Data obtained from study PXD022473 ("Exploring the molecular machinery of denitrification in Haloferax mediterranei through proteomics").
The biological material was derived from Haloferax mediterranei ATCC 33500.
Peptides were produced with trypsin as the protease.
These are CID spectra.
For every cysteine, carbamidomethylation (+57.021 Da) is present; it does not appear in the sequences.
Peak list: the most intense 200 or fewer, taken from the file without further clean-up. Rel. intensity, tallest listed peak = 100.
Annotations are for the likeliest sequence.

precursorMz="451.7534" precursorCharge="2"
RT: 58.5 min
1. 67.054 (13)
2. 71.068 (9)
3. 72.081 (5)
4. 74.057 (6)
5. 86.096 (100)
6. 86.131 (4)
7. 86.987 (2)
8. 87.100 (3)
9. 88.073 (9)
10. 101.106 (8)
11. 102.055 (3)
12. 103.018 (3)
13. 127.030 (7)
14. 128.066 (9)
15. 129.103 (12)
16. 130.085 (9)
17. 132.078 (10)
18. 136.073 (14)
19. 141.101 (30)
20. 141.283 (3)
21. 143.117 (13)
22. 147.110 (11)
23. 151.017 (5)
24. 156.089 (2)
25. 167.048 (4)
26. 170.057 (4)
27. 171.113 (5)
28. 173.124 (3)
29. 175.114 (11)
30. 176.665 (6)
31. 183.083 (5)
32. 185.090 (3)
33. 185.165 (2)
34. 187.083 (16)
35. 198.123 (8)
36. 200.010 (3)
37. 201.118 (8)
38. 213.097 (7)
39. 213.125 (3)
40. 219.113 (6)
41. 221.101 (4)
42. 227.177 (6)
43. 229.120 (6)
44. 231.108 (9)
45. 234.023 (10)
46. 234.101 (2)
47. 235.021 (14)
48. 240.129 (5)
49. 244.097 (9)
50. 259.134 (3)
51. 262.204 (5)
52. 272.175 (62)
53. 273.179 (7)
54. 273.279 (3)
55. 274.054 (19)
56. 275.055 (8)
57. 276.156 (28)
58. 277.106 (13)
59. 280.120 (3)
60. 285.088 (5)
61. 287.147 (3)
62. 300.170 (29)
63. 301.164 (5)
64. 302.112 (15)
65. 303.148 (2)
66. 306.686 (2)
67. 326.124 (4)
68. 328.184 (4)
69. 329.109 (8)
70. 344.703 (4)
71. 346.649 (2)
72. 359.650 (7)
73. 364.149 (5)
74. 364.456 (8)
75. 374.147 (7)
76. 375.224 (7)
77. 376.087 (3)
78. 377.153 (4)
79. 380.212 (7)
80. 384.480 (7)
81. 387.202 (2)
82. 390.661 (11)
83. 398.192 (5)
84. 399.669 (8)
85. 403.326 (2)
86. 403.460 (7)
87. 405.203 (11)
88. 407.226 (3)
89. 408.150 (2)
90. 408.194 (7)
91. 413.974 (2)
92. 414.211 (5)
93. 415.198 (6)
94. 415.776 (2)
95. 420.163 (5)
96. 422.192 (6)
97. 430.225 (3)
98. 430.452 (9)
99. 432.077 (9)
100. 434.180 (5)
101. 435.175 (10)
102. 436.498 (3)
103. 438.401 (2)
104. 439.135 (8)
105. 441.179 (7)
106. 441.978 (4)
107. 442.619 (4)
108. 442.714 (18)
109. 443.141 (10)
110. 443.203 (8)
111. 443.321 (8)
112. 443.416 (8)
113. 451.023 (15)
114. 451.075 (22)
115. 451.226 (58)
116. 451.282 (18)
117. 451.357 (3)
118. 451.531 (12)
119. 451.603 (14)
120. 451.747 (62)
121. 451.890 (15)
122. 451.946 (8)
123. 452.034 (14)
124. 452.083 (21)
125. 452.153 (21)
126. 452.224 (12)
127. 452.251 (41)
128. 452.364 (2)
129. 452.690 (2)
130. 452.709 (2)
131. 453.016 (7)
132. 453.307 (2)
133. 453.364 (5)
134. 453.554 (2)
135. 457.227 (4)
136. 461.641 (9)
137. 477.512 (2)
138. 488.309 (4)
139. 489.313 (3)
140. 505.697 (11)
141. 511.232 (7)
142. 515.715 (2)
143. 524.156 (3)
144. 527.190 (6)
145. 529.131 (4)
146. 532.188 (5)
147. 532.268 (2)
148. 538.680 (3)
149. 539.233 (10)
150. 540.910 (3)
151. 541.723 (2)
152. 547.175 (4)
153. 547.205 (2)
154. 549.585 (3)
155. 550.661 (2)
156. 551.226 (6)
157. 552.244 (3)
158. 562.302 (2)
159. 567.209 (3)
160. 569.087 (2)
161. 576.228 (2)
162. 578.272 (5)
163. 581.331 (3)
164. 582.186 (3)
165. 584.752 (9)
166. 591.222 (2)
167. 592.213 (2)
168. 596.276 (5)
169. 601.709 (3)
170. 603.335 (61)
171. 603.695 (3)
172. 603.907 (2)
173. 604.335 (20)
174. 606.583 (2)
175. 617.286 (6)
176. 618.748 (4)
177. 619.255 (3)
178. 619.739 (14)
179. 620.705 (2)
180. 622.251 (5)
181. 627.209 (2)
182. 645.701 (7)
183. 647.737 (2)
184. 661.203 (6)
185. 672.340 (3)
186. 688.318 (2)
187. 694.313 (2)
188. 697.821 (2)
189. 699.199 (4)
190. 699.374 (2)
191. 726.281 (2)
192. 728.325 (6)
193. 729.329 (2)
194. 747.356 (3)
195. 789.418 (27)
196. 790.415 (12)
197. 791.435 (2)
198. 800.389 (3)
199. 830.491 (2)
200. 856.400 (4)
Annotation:
ion	m/z
Imm-V	72.08
Imm-L/I	86.10
Imm-L/I isotope	87.10
Imm-E	102.06
y1-H2O	129.10
y1-NH3	130.09
y1	147.11
a2	272.18
a2 isotope	273.18
y2	276.16
b2	300.17
DIV internal	328.18
y3	375.22
a3	387.20
b3	415.20
DIVE internal	457.23
y4	488.31
y5	603.34
y5 isotope	604.34
y6	789.42
y6 isotope	790.42
Candidate sequences:
  LWDIVEK (very strong)
Calculated monoisotopic mass: 901.4909 Da
Error: +1.5 ppm
Matched intensity: 25%
Bonds covered: 6 of 6
Organism: Haloferax mediterranei